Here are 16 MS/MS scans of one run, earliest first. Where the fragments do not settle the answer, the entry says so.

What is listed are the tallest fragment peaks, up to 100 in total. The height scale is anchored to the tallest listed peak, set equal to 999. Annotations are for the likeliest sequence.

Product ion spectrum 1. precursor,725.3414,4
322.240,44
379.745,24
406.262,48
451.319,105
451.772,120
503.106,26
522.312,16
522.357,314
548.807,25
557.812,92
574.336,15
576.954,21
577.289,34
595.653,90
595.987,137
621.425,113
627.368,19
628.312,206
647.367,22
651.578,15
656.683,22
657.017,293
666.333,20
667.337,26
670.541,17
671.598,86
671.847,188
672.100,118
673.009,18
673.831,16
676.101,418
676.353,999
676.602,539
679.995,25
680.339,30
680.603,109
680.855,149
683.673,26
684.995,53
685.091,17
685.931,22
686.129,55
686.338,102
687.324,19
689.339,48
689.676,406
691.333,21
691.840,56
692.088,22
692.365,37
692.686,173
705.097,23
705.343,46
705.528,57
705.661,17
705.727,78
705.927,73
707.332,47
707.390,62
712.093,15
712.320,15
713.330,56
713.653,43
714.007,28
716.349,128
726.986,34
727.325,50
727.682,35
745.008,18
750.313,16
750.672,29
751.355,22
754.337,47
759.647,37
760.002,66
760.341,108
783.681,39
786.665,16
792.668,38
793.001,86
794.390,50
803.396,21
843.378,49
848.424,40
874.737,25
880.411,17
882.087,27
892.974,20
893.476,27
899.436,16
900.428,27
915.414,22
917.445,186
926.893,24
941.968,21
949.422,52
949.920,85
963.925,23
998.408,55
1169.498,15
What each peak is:
379.745 y4^2
406.262 b1
451.319 y1
451.772 y6^2
522.357 y2
548.807 y8-H2O^2
557.812 y8^2
576.954 y13^3
577.289 y13^3 isotope
621.425 y3
628.312 y15^3
759.647 b18^3
792.668 b19^3
793.001 b19^3 isotope
843.378 b13-H3PO4^2
848.424 b5
892.974 y15-H3PO4^2
893.476 y15-H3PO4^2 isotope
917.445 b6-H3PO4
941.968 y15^2
949.422 b15-H3PO4^2
949.920 b15-H3PO4^2 isotope
998.408 b15^2
1169.498 b8
ID: (+304.21)-TPGC(+57.02)QS(+79.97)PGPGHRS(+79.97)PDSGHVAK(+304.21) isolated at M+1
Posterior probability: 99%
Species: Mus musculus

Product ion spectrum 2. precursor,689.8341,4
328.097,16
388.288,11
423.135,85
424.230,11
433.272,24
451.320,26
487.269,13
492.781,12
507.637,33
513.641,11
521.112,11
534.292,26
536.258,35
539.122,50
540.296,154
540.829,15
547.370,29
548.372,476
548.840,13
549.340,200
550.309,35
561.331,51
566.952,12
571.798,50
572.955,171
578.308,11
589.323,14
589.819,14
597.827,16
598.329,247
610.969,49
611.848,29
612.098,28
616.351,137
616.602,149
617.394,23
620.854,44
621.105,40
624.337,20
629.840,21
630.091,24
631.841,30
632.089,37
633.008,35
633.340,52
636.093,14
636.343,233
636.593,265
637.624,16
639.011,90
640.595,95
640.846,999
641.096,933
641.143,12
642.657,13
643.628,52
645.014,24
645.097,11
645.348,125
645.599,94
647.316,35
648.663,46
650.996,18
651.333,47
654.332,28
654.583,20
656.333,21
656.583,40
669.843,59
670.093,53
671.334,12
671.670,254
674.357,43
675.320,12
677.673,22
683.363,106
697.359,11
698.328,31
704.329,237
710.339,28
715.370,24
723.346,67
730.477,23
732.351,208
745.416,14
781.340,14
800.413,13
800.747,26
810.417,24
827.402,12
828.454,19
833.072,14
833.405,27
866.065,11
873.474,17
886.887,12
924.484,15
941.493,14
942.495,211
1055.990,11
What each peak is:
433.272 b1
451.320 y1
492.781 y5^2
548.372 y2
549.340 y7-H3PO4^2
561.331 b2
572.955 y11^3
589.323 y7-H2O^2
589.819 y7-NH3^2
598.329 y7^2
617.394 y3-H3PO4
643.628 b13^3
647.316 b8^2
683.363 y9-H3PO4^2
697.359 y3-H2O
715.370 y3
723.346 y9-H2O^2
730.477 y4-H3PO4
732.351 y9^2
745.416 b4
781.340 b10^2
828.454 y4
873.474 b5
886.887 b12^2
942.495 b6-H3PO4
1055.990 b15-H3PO4^2
ID: (+304.21)-QQPSQS(+79.97)PRTS(+79.97)PNRLS(+79.97)PK(+304.21)
Posterior probability: 95%
Species: Mus musculus

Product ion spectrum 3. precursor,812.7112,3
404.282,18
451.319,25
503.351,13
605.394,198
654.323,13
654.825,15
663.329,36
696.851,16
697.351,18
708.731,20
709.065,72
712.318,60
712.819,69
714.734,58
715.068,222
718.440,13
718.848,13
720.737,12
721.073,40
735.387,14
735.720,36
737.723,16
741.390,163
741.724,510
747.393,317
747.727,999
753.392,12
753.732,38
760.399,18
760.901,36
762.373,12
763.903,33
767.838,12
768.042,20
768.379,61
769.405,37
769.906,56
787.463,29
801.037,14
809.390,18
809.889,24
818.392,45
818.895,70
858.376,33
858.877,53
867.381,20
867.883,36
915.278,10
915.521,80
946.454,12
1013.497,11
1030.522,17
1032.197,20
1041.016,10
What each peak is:
404.282 b1
451.319 y1
503.351 b2
605.394 y3
663.329 y10-H3PO4^2
696.851 b10-H3PO4^2
697.351 b10-H3PO4^2 isotope
712.318 y10^2
712.819 y10^2 isotope
718.440 b4
767.838 y11-NH3^2
787.463 b5-H3PO4
867.381 b13-H3PO4^2
867.883 b13-H3PO4^2 isotope
915.521 b6-H3PO4
946.454 y6
1013.497 b6
ID: (+304.21)-VVSQS(+79.97)QPGS(+79.97)RSSS(+79.97)PGK(+304.21)
Posterior probability: 65%
Other contenders: (+304.21)-VVSQS(+79.97)QPGS(+79.97)RSS(+79.97)SPGK(+304.21) (5%); (+304.21)-VVS(+79.97)QSQPGS(+79.97)RSSS(+79.97)PGK(+304.21) (5%); (+304.21)-VVSQS(+79.97)QPGS(+79.97)RS(+79.97)SSPGK(+304.21) (5%)
Localization is not certain.

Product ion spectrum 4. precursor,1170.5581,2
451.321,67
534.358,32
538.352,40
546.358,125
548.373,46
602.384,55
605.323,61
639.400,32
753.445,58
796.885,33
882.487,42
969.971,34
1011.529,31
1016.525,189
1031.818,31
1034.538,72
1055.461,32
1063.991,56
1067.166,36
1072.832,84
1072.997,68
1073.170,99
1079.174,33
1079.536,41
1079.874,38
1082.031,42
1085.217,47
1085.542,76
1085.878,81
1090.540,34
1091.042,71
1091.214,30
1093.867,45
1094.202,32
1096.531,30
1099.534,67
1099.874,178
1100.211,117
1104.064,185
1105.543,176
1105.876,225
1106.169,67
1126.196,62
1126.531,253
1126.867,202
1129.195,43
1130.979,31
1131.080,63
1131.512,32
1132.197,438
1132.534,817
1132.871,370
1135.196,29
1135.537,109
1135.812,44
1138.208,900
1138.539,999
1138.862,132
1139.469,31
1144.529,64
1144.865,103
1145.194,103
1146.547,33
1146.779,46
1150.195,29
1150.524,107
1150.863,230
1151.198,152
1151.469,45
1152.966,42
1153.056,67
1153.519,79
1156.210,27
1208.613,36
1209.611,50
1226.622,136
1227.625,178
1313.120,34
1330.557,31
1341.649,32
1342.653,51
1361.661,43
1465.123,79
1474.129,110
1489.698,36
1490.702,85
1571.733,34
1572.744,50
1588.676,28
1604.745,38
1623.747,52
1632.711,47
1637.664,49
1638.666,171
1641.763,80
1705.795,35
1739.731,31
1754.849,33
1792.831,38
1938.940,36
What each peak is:
451.321 y1
538.352 y2
602.384 b3
639.400 y3
753.445 y4
882.487 y5
1011.529 y6
1016.525 b7-H3PO4
1208.613 y8-H2O
1209.611 y8-H2O isotope
1226.622 y8
1227.625 y8 isotope
1341.649 y9
1342.653 y9 isotope
1489.698 b11-H3PO4
1571.733 y11
1572.744 y11 isotope
ID: (+304.21)-PSLS(+79.97)TEDSQEENTSK(+304.21)
Posterior probability: 80%
Other contenders: (+304.21)-PSLST(+79.97)EDSQEENTSK(+304.21) (5%)
Localization is not certain.
Species: Mus musculus

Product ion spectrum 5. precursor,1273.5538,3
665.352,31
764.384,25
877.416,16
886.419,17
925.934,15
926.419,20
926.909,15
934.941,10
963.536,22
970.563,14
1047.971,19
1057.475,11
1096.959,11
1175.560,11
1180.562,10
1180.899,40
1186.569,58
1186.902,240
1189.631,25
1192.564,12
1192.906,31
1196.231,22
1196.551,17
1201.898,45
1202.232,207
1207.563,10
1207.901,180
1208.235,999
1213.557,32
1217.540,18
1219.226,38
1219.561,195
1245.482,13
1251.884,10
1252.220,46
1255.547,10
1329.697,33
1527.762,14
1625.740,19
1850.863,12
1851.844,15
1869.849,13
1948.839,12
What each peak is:
665.352 y8^2
764.384 y10-H3PO4^2
886.419 y12-H3PO4^2
925.934 b15-H3PO4^2
963.536 b7
970.563 y5
1047.971 b17-H3PO4^2
1096.959 b17^2
1189.631 b9
1251.884 parent-CH4SO^3
1252.220 parent-CH4SO^3 isotope
1329.697 y8
1527.762 y10-H3PO4
1625.740 y10
1850.863 b15-H3PO4
1948.839 b15
ID: (+304.21)-GLM(+15.99)AGGRPEGQYS(+79.97)EDEDT(+79.97)DTEEYREAK(+304.21) isolated at M+1
Posterior probability: 60%

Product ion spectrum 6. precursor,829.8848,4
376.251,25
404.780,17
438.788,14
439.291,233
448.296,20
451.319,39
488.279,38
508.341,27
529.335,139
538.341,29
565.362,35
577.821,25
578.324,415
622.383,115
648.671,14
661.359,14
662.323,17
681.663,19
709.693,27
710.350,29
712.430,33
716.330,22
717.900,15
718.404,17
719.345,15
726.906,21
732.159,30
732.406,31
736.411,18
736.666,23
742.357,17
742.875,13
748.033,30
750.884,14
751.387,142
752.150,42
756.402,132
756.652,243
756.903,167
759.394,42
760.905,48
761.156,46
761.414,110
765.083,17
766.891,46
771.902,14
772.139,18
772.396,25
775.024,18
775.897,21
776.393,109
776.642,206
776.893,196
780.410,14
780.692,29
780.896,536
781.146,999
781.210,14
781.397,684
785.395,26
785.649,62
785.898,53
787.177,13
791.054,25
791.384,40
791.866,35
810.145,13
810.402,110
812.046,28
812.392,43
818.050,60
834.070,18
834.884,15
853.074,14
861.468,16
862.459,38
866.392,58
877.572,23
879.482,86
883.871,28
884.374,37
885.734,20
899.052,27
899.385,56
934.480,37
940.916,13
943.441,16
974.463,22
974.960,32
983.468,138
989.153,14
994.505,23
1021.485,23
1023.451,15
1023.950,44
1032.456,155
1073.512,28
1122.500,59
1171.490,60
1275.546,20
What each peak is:
376.251 b1
404.780 b2^2
439.291 b3-H3PO4^2
451.319 y1
488.279 b3^2
508.341 y2
565.362 y3
578.324 b5-H3PO4^2
622.383 y4
710.350 b7-H2O^2
716.330 y10^2
726.906 b8-H3PO4^2
751.387 y12-H3PO4^2
766.891 b8-H2O^2
775.897 b8^2
791.866 y12-NH3^2
810.402 b9-H3PO4^2
834.884 y13-H3PO4^2
861.468 y6-H2O
862.459 y6-NH3
877.572 b3-H3PO4
879.482 y6
883.871 y13^2
884.374 y13^2 isotope
899.052 b17^3
899.385 b17^3 isotope
943.441 b11^2
983.468 y16-H3PO4^2
994.505 y7
1021.485 b12^2
1023.451 y16-H2O^2
1023.950 y16-NH3^2
1032.456 y16^2
1122.500 y18-H3PO4^2
1171.490 y18^2
1275.546 y9
ID: (+304.21)-AK(+304.21)S(+79.97)PT(+79.97)PSLS(+79.97)PARNS(+79.97)DQEGGGK(+304.21)
Posterior probability: 95%
Species: Mus musculus

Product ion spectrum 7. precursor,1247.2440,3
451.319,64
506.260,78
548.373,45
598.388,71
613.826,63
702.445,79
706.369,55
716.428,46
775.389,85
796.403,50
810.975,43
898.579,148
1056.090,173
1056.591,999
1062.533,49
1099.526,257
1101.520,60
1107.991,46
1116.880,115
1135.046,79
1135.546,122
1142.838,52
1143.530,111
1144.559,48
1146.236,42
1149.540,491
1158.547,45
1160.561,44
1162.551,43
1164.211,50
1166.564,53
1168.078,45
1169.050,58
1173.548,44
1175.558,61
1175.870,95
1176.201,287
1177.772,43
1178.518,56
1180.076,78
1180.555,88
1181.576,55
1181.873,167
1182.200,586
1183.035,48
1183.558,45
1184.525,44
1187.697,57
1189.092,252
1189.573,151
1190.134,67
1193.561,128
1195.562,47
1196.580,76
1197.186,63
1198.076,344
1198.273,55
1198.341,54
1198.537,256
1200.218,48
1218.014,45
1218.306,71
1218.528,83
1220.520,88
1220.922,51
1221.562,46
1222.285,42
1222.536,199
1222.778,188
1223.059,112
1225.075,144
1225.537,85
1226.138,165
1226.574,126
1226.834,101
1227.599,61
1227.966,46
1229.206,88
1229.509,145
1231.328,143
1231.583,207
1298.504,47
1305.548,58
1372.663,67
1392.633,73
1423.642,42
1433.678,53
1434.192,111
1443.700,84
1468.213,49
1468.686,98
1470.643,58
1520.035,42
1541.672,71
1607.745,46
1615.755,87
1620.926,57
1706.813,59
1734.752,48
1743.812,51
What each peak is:
451.319 y1
598.388 y2
613.826 y8^2
706.369 b4
775.389 b5-H3PO4
1099.526 y18^2
1135.046 y19^2
1135.546 y19^2 isotope
1372.663 b12-H3PO4
1433.678 y26^2
1434.192 y26^2 isotope
1443.700 b13-H3PO4
1470.643 b12
1541.672 b13
ID: (+304.21)-NTADS(+79.97)PTGEAAAAPGPSSSAC(+57.02)LDAGRNDDFK(+304.21) isolated at M+1
Posterior probability: 60%

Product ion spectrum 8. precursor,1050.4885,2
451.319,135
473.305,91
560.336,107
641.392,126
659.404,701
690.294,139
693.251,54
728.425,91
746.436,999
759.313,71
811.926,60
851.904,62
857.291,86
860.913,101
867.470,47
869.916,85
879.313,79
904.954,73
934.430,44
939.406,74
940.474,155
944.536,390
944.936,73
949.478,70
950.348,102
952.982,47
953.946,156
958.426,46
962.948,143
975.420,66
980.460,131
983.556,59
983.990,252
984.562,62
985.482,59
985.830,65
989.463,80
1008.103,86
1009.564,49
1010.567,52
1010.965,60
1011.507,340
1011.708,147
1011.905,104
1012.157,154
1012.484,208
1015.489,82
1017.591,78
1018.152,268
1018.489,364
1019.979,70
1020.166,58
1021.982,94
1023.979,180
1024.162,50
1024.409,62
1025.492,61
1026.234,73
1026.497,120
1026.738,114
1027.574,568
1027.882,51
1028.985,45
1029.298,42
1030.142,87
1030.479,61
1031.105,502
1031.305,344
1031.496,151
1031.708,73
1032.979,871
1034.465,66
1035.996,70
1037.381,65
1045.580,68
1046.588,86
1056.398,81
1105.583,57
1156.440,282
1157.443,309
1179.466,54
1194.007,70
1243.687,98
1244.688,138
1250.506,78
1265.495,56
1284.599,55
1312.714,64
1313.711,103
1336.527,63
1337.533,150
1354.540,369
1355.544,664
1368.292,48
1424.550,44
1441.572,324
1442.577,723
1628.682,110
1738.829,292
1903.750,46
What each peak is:
473.305 b2
560.336 b3
641.392 b4-H2O
659.404 b4
690.294 y7
693.251 PTS(+79.97)PTE internal
728.425 b5-H2O
746.436 b5
759.313 y8-H3PO4
857.291 y8
944.536 b7
1017.591 a8
1027.574 b8-H2O
1037.381 y10-H2O
1045.580 b8
1046.588 b8 isotope
1156.440 y11
1157.443 y11 isotope
1243.687 b10
1244.688 b10 isotope
1312.714 b11-H3PO4
1336.527 y13-H2O
1354.540 y13
1441.572 y14
ID: (+304.21)-PASVSPTTPTS(+79.97)PTEGEAS
Posterior probability: 85%
Species: Mus musculus

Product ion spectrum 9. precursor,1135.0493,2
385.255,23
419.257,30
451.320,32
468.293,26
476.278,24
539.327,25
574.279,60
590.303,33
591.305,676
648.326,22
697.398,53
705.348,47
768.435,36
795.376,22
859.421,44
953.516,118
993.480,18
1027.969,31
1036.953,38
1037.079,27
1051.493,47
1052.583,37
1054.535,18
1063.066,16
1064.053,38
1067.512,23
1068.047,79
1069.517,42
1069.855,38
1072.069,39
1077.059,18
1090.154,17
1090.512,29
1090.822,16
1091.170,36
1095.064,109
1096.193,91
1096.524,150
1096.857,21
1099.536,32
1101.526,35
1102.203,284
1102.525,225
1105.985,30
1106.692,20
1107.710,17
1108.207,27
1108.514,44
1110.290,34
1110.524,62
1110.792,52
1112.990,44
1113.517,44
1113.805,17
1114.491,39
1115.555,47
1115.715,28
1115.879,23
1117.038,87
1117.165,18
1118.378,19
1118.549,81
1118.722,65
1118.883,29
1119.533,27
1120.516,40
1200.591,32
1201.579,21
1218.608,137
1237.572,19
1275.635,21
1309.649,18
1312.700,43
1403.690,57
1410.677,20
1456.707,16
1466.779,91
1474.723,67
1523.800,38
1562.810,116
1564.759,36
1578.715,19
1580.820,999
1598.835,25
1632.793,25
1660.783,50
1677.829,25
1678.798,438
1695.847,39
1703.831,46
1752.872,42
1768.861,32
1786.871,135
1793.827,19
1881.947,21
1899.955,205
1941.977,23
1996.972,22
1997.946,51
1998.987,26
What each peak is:
385.255 y3
419.257 b1
468.293 y4-H2O
476.278 b2
539.327 y5-H2O
574.279 b3-NH3
591.305 b3
648.326 b4
697.398 y7-H3PO4
705.348 b5
768.435 y8-H3PO4
795.376 y7
859.421 b7
953.516 y10-H3PO4
1051.493 y10
1052.583 y11-H3PO4
1101.526 b9-H2O
1102.525 b9-NH3
1119.533 b9
1200.591 b10-H2O
1201.579 b10-NH3
1218.608 b10
1275.635 b11
1312.700 y13-H3PO4
1403.690 b12
1410.677 y13
1456.707 b13-H2O
1466.779 y15-H3PO4
1474.723 b13
1523.800 y16-H3PO4
1564.759 y15
1580.820 y17-H3PO4
1660.783 y17-H2O
1678.798 y17
1695.847 y18-H3PO4
1752.872 y19-H3PO4
1786.871 b17-H3PO4
1793.827 y18
1899.955 b18-H3PO4
1997.946 b18
ID: (+304.21)-NGN(+0.98)GGPGPYVGQAGT(+79.97)ATLPR
Posterior probability: 90%

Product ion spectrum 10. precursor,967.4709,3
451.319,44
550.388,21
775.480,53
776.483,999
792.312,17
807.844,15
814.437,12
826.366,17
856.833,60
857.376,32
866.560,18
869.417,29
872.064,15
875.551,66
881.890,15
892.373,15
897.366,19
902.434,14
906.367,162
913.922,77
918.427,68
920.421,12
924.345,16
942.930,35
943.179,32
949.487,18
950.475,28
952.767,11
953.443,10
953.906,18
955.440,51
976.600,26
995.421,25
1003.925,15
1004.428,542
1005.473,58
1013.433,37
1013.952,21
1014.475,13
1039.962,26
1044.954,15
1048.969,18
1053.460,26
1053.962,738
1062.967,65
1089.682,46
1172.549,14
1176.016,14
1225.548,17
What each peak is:
451.319 y1
550.388 y2
776.483 y4
792.312 b11^2
807.844 b12-H3PO4^2
814.437 b5
856.833 b12^2
857.376 b13-H3PO4^2
875.551 y5
897.366 b13-H2O^2
906.367 b13^2
913.922 b14-H3PO4^2
953.906 b14-H2O^2
976.600 y6
1004.428 b15-H2O^2
1013.433 b15^2
1053.962 b16-H2O^2
1062.967 b16^2
1089.682 y7
1172.549 b8
1176.016 b18^2
1225.548 b19^2
ID: (+304.21)-SLHGDDQDS(+79.97)EDEVLTVPEVK(+304.21)
Posterior probability: 99%
Species: Mus musculus; Cleavage: one end was not made by the enzyme

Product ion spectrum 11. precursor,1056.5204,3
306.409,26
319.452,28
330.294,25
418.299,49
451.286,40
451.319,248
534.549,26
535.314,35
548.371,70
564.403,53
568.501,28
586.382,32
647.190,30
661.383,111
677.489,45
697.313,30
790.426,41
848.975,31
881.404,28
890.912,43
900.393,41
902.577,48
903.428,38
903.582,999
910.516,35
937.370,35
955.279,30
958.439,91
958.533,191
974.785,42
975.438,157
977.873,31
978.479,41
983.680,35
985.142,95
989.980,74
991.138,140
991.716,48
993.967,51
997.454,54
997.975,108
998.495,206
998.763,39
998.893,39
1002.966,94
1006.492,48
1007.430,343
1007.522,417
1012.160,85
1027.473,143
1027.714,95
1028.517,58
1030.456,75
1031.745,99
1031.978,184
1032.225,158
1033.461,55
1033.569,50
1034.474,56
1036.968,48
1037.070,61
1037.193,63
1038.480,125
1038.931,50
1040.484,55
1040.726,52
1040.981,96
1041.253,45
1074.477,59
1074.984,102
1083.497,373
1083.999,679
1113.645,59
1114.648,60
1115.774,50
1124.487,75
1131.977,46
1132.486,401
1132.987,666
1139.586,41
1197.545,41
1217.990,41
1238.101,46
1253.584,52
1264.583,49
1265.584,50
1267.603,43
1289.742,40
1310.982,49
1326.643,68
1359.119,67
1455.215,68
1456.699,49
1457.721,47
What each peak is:
418.299 b1
451.319 y1
564.403 y2
661.383 b4
677.489 y3
790.426 b5
890.912 b14-H3PO4^2
903.582 y5
1006.492 b7
1083.497 b18-H3PO4^2
1083.999 b18-H3PO4^2 isotope
1132.486 b18^2
1132.987 b18^2 isotope
1253.584 y19^2
1264.583 b9
1265.584 b9 isotope
ID: (+304.21)-LGADESEEEGRSFS(+79.97)NVGDPEIIK(+304.21) isolated at M+1
Posterior probability: 65%
Other contenders: (+304.21)-LGADESEEEGRS(+79.97)FSNVGDPEIIK(+304.21) isolated at M+1 (30%)
Localization is not certain.
Species: Mus musculus

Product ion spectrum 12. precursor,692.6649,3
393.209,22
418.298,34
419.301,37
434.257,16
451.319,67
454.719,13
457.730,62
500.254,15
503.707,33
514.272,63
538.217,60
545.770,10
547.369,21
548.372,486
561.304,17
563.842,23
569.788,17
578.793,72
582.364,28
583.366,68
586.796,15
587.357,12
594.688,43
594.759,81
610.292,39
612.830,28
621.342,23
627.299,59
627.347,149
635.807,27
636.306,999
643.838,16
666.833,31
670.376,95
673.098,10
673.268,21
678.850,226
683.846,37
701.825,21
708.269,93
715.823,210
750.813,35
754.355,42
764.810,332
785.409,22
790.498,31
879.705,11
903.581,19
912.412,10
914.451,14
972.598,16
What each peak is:
451.319 y1
454.719 b6-H3PO4^2
503.707 b6^2
538.217 b7-H3PO4^2
548.372 y2
563.842 y8-H3PO4^2
587.357 b3-H3PO4
594.759 b8-H3PO4^2
612.830 y8^2
708.269 b9^2
715.823 b10-H3PO4^2
754.355 b4-H3PO4
764.810 b10^2
790.498 y4
903.581 y5
972.598 y6-H3PO4
ID: (+304.21)-RGS(+79.97)S(+79.97)PGS(+79.97)LEIPK(+304.21)
Posterior probability: 95%
Species: Mus musculus

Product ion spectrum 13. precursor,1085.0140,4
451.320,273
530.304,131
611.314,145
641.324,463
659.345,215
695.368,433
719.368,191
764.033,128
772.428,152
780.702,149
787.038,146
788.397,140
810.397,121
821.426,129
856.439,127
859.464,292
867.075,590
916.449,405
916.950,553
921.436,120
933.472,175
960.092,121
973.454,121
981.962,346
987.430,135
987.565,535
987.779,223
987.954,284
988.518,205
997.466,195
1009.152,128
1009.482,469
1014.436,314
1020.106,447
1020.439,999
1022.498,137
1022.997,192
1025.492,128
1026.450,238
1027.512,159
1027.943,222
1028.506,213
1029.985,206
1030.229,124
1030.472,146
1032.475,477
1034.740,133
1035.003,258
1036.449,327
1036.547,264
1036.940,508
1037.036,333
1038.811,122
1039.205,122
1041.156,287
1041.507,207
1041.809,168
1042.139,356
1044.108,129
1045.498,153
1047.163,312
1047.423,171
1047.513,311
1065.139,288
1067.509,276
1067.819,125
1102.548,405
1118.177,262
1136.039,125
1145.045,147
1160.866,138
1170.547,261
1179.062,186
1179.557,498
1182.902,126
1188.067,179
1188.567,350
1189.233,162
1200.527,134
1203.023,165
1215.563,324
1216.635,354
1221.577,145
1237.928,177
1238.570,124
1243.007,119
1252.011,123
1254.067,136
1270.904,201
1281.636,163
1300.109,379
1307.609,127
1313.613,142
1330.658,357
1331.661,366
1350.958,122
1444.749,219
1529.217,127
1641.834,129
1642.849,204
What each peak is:
530.304 y4
641.324 b8^2
659.345 y5
695.368 b3
719.368 b10^2
772.428 y6
810.397 b4
821.426 y14^2
859.464 y7
916.449 b13^2
916.950 b13^2 isotope
973.454 y17-NH3^2
981.962 y17^2
1102.548 y9
1136.039 b18-NH3^2
1179.062 b19-H2O^2
1179.557 b19-NH3^2
1188.067 b19^2
1188.567 b19^2 isotope
1281.636 b8
1330.658 y11
1331.661 y11 isotope
1641.834 y14
1642.849 y14 isotope
ID: (+304.21)-FQDDRVTN(+0.98)GVHQEPNTGSSPGS(+79.97)PTLDIDQSIEQLNR
Posterior probability: 90%
Species: Mus musculus

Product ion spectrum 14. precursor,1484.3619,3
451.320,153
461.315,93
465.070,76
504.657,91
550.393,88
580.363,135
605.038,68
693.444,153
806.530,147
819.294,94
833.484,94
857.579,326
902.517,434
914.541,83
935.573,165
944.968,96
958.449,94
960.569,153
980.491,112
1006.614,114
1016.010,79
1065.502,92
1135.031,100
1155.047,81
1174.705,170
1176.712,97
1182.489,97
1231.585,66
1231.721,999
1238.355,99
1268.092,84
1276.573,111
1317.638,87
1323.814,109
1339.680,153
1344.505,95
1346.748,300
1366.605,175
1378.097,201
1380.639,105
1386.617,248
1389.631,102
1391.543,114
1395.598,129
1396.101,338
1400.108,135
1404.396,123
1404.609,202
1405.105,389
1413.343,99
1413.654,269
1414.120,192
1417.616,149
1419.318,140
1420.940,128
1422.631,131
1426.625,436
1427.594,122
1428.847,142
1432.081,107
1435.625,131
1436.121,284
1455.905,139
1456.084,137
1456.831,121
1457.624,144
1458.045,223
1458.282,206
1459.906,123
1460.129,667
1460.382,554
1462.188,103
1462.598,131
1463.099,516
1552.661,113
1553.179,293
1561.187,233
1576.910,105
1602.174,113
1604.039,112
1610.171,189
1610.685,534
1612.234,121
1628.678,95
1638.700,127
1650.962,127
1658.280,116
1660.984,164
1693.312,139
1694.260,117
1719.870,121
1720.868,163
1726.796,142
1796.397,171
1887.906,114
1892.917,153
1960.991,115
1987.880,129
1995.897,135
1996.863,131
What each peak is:
451.320 y1
461.315 b1
580.363 y2
693.444 y3
806.530 y4
833.484 b4
902.517 b5-H3PO4
935.573 y5
944.968 b14-H3PO4^2
980.491 b15-H3PO4^2
1006.614 y6
1016.010 b16-H3PO4^2
1135.031 b18-H2O^2
1174.705 y8
1231.721 y9
1268.092 y23^2
1339.680 b8
1346.748 y10
1552.661 b26^2
1561.187 b27-H3PO4^2
1610.171 b27^2
1610.685 b27^2 isotope
1638.700 b28^2
1719.870 y13
1720.868 y13 isotope
ID: (+304.21)-RPQFS(+79.97)PIESC(+57.02)Q(+0.98)AEAAAASNGTGDEEDDGPAAELLEK(+304.21) isolated at M+1
Posterior probability: 85%
Species: Mus musculus

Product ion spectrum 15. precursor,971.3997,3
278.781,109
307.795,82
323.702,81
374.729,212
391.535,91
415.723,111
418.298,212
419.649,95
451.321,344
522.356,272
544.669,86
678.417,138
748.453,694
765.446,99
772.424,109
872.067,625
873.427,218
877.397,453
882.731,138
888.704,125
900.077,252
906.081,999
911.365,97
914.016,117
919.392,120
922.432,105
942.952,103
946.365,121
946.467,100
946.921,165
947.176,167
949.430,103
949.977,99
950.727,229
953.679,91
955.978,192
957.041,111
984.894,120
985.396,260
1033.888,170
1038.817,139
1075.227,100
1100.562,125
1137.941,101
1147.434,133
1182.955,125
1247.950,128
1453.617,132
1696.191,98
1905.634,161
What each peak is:
374.729 y4^2
418.298 b1
451.321 y1
522.356 y2
678.417 b3
748.453 y4
765.446 b4
1100.562 b7
1247.950 y18^2
1453.617 b10
ID: (+304.21)-LPYSDGYS(+79.97)DAS(+79.97)DDS(+79.97)FPEAK(+304.21)
Posterior probability: 70%
Other contenders: (+304.21)-LPYSDGY(+79.97)SDAS(+79.97)DDS(+79.97)FPEAK(+304.21) (5%)
Localization is not certain.

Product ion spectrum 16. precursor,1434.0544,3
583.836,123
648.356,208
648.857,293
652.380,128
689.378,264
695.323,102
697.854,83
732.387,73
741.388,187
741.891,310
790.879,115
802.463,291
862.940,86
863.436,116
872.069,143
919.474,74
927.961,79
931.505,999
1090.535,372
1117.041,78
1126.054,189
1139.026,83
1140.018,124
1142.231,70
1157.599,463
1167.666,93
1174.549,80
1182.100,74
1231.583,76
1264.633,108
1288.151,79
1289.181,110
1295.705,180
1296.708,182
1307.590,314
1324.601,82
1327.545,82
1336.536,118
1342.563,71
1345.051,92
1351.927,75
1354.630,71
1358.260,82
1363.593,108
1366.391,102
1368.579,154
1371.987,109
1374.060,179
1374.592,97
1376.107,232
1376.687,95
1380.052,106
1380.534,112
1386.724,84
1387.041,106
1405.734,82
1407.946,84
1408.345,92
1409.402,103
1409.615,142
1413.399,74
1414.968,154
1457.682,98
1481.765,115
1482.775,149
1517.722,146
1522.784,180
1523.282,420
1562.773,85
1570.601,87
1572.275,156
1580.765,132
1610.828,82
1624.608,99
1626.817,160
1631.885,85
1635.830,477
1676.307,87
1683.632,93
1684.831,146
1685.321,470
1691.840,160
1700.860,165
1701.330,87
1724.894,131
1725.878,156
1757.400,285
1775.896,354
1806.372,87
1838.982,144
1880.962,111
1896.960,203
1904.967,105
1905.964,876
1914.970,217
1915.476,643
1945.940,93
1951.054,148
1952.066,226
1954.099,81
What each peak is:
583.836 y11-H3PO4^2
648.356 y12-H3PO4^2
648.857 y12-H3PO4^2 isotope
652.380 y6-H3PO4
689.378 b4
695.323 PEPELE internal
741.388 y14-H3PO4^2
741.891 y14-H3PO4^2 isotope
802.463 b5
862.940 y17-H3PO4^2
863.436 y17-H3PO4^2 isotope
931.505 b6
1139.026 y21^2
1157.599 b8
1174.549 y22^2
1182.100 y23-H3PO4^2
1264.633 y11
1295.705 y12-H3PO4
1296.708 y12-H3PO4 isotope
1481.765 y14-H3PO4
1482.775 y14-H3PO4 isotope
1562.773 y29-NH3^2
1724.894 b13
1904.967 y36-H3PO4^2
1951.054 b15
1952.066 b15 isotope
ID: (+304.21)-SPAELEPEPELEVLLAPVEEAGDADEGTVTRPLS(+79.97)PTR isolated at M+2
Posterior probability: 80%
Other contenders: (+304.21)-SPAELEPEPELEVLLAPVEEAGDADEGTVTRPLSPT(+79.97)R isolated at M+2 (5%)
Localization is not certain.
Species: Mus musculus

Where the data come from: Sample source (organism): Mus musculus. The study asks how the Parkinson's disease-linked LRRK2 G2019S variant, and a kinase-dead D1994A mutant, change LRRK2 substrate phosphorylation in mouse bone marrow-derived macrophages after lysosomal damage. Wild-type and mutant macrophages, untreated or treated with LLOMe, were compared by TMTpro 16-plex proteomics and phosphoproteomics with four replicates per condition. Experimental condition: material: bone marrow-derived macrophages. The proteins had been digested by trypsin. Acquired on Orbitrap Eclipse with CID.